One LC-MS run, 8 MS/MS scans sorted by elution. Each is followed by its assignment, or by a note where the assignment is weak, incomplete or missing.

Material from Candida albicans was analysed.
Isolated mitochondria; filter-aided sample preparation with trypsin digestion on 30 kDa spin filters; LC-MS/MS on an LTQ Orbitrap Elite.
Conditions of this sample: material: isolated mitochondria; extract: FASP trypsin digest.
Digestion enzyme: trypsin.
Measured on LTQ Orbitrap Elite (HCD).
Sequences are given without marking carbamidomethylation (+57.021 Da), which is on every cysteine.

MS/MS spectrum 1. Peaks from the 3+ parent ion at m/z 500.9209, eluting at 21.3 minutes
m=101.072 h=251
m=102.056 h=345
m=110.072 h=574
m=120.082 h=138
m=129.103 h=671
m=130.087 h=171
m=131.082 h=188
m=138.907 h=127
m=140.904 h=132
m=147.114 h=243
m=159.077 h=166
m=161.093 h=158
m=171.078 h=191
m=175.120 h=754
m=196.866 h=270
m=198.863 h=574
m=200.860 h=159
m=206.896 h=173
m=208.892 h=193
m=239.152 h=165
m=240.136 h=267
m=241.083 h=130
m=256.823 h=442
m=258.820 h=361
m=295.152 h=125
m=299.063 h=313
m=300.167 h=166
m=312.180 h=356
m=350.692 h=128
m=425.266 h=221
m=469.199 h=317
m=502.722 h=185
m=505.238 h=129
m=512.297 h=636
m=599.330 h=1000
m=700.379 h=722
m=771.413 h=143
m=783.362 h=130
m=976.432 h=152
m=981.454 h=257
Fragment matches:
175.120 → y1
312.180 → y2
425.266 → y3
512.297 → y4
599.330 → y5
300.167 → y5^2
700.379 → y6
350.692 → y6^2
771.413 → y7
295.152 → y2-NH3
239.152 → b2-H2O
240.136 → b2-NH3
120.082 → b2-H2O^2
783.362 → b7-H2O
101.072 → a1
131.082 → SA-CO internal
159.077 → SA internal
102.056 → immonium E
110.072 → immonium H
Putative peptide: QKQEESATSSLHR (confidence 0.99)

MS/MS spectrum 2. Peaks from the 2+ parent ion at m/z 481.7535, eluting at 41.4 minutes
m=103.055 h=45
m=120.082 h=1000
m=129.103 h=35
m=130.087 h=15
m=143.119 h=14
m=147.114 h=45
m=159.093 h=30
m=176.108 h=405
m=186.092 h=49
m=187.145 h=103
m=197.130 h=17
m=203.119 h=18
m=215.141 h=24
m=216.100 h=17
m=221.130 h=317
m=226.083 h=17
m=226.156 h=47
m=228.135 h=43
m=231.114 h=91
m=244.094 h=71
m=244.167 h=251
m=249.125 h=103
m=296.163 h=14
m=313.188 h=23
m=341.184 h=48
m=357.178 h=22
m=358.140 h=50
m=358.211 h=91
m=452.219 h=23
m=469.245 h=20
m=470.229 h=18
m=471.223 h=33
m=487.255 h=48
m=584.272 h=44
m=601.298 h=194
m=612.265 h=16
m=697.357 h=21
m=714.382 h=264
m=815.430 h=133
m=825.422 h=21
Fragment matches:
147.114 → y1
244.167 → y2
358.211 → y3
487.255 → y4
601.298 → y5
714.382 → y6
815.430 → y7
249.125 → b2
129.103 → y1-H2O
130.087 → y1-NH3
226.156 → y2-H2O
341.184 → y3-NH3
469.245 → y4-H2O
470.229 → y4-NH3
584.272 → y5-NH3
697.357 → y6-NH3
231.114 → b2-H2O
221.130 → a2
187.145 → TL-CO internal
197.130 → TL-H2O internal
215.141 → TL internal
216.100 → NE-CO internal
226.083 → NE-H2O internal
228.135 → LN internal
244.094 → NE internal
357.178 → LNE internal
358.140 → NEN internal
471.223 → LNEN internal
120.082 → immonium F
Putative peptide: FTLNENPK (confidence 0.99)

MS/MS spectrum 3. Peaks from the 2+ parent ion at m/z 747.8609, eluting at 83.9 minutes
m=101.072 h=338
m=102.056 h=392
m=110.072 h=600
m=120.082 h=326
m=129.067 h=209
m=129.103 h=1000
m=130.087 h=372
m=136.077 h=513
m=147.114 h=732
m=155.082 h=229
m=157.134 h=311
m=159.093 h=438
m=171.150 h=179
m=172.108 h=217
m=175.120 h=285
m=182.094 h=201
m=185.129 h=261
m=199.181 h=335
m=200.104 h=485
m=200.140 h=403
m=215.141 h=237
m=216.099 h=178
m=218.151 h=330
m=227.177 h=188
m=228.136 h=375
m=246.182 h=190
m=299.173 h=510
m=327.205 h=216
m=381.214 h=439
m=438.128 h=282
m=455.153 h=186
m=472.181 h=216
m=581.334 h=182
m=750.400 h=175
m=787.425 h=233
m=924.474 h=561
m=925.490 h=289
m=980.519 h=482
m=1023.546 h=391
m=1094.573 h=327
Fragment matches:
147.114 → y1
218.151 → y2
381.214 → y3
581.334 → y5
924.474 → y8
1023.546 → y9
1094.573 → y10
472.181 → b5
129.103 → y1-H2O
130.087 → y1-NH3
200.140 → y2-H2O
455.153 → b5-NH3
136.077 → immonium Y
Putative peptide: GDNNAVDDLSLYAK (confidence 0.99)

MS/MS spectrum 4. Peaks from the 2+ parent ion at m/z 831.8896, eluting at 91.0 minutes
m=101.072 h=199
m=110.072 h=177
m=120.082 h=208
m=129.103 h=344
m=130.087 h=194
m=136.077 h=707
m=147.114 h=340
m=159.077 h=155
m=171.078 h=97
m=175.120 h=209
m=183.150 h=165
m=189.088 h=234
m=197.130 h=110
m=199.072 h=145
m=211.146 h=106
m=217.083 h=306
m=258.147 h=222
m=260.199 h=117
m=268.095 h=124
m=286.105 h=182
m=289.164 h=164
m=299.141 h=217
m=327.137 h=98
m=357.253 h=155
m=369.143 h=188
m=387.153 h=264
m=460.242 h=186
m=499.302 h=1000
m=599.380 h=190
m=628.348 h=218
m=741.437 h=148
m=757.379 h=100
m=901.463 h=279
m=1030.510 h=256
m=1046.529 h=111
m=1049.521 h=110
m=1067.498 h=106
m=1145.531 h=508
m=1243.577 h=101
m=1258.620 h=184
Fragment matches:
175.120 → y1
289.164 → y3
499.302 → y5
628.348 → y6
741.437 → y7
901.463 → y8
1030.510 → y9
1145.531 → y10
1258.620 → y11
217.083 → b2
199.072 → b2-H2O
286.105 → b3-H2O
387.153 → b4-H2O
189.088 → a2
183.150 → PL-CO internal
211.146 → PL internal
Putative peptide: DTSTLDECLEPLGGR (confidence 0.99)

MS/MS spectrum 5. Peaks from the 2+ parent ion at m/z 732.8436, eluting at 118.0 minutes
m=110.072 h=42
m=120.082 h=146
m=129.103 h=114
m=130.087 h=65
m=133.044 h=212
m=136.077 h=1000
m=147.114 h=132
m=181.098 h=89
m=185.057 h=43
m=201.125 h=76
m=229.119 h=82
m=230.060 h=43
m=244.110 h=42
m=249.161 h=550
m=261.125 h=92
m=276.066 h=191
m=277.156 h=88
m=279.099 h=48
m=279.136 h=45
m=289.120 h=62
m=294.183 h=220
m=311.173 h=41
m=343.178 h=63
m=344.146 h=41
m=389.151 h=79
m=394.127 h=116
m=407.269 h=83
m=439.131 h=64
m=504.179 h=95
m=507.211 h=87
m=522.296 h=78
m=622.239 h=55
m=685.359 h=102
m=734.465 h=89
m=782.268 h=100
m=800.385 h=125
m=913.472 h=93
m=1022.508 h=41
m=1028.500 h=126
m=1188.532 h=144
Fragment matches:
147.114 → y1
294.183 → y2
407.269 → y3
522.296 → y4
685.359 → y5
800.385 → y6
913.472 → y7
1028.500 → y8
1188.532 → y9
277.156 → b2
129.103 → y1-H2O
130.087 → y1-NH3
249.161 → a2
201.125 → DI-CO internal
229.119 → DI internal
276.066 → CD internal
279.099 → DY internal
344.146 → DID internal
389.151 → CDI internal
394.127 → DYD internal
439.131 → YCD internal
504.179 → CDID internal
507.211 → DIDY internal
120.082 → immonium F
133.044 → immonium C(cam)
136.077 → immonium Y
Putative peptide: LYCDIDYDIFK (confidence 0.99)

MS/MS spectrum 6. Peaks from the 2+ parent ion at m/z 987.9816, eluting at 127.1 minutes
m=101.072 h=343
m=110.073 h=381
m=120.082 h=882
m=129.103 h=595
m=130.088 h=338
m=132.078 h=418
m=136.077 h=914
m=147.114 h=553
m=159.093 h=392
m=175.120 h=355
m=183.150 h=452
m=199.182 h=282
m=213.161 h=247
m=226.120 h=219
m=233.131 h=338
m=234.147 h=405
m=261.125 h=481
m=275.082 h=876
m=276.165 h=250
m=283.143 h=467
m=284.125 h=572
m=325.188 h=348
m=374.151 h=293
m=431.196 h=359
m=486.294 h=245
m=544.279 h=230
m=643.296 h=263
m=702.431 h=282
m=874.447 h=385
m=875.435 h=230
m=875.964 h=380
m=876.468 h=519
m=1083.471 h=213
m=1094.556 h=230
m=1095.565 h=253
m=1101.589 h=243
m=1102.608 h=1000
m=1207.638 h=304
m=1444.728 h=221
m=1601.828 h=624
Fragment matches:
175.120 → y1
1601.828 → y14
275.082 → b2
374.151 → b3
Putative peptide: NCVSADDLDDLNIEIIR (confidence 0.60)

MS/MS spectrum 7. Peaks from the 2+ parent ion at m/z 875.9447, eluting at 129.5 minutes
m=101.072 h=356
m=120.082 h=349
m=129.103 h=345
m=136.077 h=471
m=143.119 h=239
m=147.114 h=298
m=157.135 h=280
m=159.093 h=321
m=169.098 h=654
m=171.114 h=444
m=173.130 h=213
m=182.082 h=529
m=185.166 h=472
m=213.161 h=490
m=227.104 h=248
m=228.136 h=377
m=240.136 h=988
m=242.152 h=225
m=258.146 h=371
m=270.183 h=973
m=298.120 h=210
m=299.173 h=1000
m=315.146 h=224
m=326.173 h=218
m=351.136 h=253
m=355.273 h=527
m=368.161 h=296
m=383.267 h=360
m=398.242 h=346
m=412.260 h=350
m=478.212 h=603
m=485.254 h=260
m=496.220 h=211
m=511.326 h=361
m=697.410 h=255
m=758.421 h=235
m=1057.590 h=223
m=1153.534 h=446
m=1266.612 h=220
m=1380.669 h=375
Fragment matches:
147.114 → y1
1153.534 → y9
1266.612 → y10
1380.669 → y11
258.146 → b3
129.103 → y1-H2O
355.273 → y3-H2O
169.098 → b2-H2O
240.136 → b3-H2O
299.173 → AIN internal
412.260 → AINL internal
136.077 → immonium Y
Putative peptide: VSAINLDEEYEDLLK (confidence 0.90)

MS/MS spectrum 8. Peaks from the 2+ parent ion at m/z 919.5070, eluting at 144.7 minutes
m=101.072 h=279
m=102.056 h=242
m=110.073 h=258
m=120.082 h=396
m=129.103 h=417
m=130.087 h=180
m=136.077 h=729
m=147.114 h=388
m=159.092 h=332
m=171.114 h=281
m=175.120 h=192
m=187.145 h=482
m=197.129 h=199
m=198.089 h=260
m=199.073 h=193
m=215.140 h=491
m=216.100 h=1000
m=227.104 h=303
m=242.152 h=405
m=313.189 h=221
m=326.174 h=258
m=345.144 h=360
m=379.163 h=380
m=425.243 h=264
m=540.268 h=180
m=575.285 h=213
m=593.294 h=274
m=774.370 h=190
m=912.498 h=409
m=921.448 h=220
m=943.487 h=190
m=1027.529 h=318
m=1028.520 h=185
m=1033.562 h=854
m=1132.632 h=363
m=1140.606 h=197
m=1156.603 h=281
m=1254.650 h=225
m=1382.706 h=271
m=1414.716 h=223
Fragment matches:
147.114 → y1
1033.562 → y9
1132.632 → y10
215.140 → b2
593.294 → b5
129.103 → y1-H2O
130.087 → y1-NH3
197.129 → b2-H2O
575.285 → b5-H2O
187.145 → a2
326.174 → VPE internal
379.163 → TNY internal
425.243 → VPEV internal
540.268 → PEVVD internal
102.056 → immonium E
136.077 → immonium Y
Putative peptide: TLTNYIVPEVVDAYIK (confidence 0.90)